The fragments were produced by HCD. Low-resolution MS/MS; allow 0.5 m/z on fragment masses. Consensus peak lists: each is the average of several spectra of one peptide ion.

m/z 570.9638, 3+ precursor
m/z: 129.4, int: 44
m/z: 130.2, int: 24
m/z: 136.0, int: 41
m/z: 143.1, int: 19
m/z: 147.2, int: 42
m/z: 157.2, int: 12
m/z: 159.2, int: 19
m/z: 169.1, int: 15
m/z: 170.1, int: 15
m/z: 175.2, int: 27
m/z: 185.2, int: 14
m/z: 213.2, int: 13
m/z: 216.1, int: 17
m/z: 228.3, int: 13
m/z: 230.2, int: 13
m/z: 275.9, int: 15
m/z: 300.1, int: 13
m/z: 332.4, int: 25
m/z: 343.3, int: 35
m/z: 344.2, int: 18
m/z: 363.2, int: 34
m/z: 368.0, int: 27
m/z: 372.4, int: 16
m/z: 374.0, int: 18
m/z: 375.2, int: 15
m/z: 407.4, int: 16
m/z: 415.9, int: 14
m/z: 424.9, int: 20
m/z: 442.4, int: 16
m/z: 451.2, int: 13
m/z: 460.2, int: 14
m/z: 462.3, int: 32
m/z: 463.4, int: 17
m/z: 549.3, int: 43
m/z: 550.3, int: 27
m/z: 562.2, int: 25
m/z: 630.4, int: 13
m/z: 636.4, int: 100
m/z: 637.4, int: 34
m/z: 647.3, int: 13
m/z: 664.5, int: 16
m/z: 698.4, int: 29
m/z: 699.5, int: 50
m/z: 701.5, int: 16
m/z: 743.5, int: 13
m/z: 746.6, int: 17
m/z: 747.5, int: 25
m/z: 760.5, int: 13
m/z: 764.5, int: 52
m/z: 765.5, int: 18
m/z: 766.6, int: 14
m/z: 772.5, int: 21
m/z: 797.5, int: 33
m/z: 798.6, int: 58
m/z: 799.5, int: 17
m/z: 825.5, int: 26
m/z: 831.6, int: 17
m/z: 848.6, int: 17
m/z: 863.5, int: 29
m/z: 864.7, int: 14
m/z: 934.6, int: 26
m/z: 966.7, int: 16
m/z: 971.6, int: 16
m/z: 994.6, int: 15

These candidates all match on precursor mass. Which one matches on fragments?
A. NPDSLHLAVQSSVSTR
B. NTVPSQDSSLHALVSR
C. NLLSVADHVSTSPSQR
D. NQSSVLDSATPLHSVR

Option A.

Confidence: 99%
Peak labels:
| m/z | ion |
|---|---|
| 157.2 | y1-H2O |
| 175.2 | y1 |
| 363.2 | y3 |
| 415.9 | b8-H2O 2+ |
| 424.9 | b8 2+ |
| 462.3 | y4 |
| 549.3 | y5 |
| 636.4 | y6 |
| 637.4 | y6 M+1 |
| 664.5 | b6 |
| 747.5 | y7-NH3 |
| 764.5 | y7 |
| 765.5 | y7 M+1 |
| 848.6 | b8 |
| 863.5 | y8 |
| 864.7 | y8 M+1 |
| 934.6 | y9 |